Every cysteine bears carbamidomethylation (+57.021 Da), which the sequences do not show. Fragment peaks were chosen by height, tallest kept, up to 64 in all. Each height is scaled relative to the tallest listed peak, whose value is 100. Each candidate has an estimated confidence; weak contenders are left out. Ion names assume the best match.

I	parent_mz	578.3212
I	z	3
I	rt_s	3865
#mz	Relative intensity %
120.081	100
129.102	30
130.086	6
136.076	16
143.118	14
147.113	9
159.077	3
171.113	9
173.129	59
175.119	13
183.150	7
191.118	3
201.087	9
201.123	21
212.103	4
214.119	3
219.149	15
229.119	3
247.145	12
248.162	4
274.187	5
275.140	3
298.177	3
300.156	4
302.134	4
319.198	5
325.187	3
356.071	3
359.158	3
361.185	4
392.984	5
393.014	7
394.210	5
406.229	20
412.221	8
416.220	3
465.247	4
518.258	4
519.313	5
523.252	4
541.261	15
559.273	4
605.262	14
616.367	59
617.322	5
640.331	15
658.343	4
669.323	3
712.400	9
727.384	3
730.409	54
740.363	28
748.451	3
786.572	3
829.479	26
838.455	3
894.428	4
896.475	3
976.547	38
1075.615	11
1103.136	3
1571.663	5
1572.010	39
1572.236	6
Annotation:
120.08 imm F
129.10 y1-H2O
130.09 y1-NH3
143.12 int LG-CO
147.11 y1
159.08 int GT
171.11 int LG
173.13 a2
201.09 int AE
201.12 b2
212.10 int NP
214.12 int VN
219.15 int VF-CO
229.12 int EV
247.15 int VF
248.16 y2
298.18 int PLS
300.16 int AEV
302.13 int TAE
319.20 y3
325.19 int NPL
359.16 int GTAE
361.19 int FVN
406.23 y4
412.22 b5-H2O
519.31 y5
541.26 b6-H2O
559.27 b6
616.37 y6
640.33 b7-H2O
658.34 b7
712.40 y7-H2O
730.41 y7
829.48 y8
976.55 y9
1075.62 y10
Best hit: SLGTAEVVFVNPLSATK
Confidence in the match: confident
Modified residues: none
Elemental formula: C78H129N19O25
Monoisotopic mass: 1731.9407 Da
Share of listed intensity explained: 75%
Backbone bonds with an ion: 12 of 16

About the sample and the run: The sample was obtained from Schistosoma mansoni. Sample conditions: material: esophageal fragment; time: adult, 45 days after mouse infection. The peptides result from digestion with trypsin.